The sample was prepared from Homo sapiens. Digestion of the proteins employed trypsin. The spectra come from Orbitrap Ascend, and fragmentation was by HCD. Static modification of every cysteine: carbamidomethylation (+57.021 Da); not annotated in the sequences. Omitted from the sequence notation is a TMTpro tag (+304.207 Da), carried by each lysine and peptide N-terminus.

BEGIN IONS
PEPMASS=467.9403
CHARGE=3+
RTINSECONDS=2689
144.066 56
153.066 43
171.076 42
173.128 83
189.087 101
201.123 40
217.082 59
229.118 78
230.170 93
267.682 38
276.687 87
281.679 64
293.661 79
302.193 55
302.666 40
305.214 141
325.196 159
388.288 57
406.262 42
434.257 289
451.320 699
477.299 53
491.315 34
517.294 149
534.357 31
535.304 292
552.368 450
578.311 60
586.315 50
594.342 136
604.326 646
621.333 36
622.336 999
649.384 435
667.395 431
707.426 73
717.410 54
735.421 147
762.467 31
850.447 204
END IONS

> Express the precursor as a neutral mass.
A neutral mass of 1400.799 Da follows from (m/z − 1.00728) × 3.

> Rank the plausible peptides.
ETSLDTK (99%)

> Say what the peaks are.
451.32 is y1, 552.37 is y2, 276.69 is y2^2, 667.40 is y3, 434.26 is b1, 535.30 is b2, 622.34 is b3, 735.42 is b4, 850.45 is b5, 534.36 is y2-18, 267.68 is y2-18^2, 649.38 is y3-18, 325.20 is y3-18^2, 762.47 is y4-18, 517.29 is b2-18, 604.33 is b3-18, 717.41 is b4-18, 406.26 is a1, 594.34 is a3, 707.43 is a4, 171.08 is int(TS-18), 173.13 is int(SL-28), 189.09 is int(TS), 201.12 is int(SL), 217.08 is int(DT), 229.12 is int(LD), 305.21 is intact tag

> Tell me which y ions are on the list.
y1, y2 and y3.

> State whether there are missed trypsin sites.
Zero.

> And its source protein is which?
Glial fibrillary acidic protein (GFAP, P14136), residues 391 to 397.

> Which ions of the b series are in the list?
b1, b2, b3, b4 and b5.